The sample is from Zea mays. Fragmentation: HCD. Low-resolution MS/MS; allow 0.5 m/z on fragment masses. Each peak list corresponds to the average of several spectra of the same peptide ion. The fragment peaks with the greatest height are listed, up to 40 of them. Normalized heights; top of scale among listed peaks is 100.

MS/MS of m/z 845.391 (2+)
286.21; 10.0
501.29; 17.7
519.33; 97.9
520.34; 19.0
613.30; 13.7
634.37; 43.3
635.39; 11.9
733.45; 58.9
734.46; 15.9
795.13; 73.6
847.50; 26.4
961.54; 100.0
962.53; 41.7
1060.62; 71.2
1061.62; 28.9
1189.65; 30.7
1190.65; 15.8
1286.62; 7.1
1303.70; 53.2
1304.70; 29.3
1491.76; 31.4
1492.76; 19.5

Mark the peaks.
519.33 = y5, 634.37 = y6, 733.45 = y7, 961.54 = y9, 1060.62 = y10, 1189.65 = y11, 1303.70 = y12, 1491.76 = y14, 795.13 = y15²⁺, 501.29 = b5, 1286.62 = y12-NH3, 613.30 = b6-NH3, 520.34 = y5 13C, 635.39 = y6 13C, 734.46 = y7 13C, 962.53 = y9 13C, 1061.62 = y10 13C, 1190.65 = y11 13C, 1304.70 = y12 13C, 1492.76 = y14 13C

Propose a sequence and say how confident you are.
  TPGMNEVDIVDGETGR	0.99

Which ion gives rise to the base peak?
The ion y9 gives the peak at m/z 961.54; it corresponds to the last 9 residues (DIVDGETGR), charge 1+.

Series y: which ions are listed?
y5, y6, y7, y9, y10, y11, y12, y14 and y15.

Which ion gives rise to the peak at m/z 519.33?
The signal at m/z 519.33 is annotated y5: the last 5 residues (GETGR), charge 1+.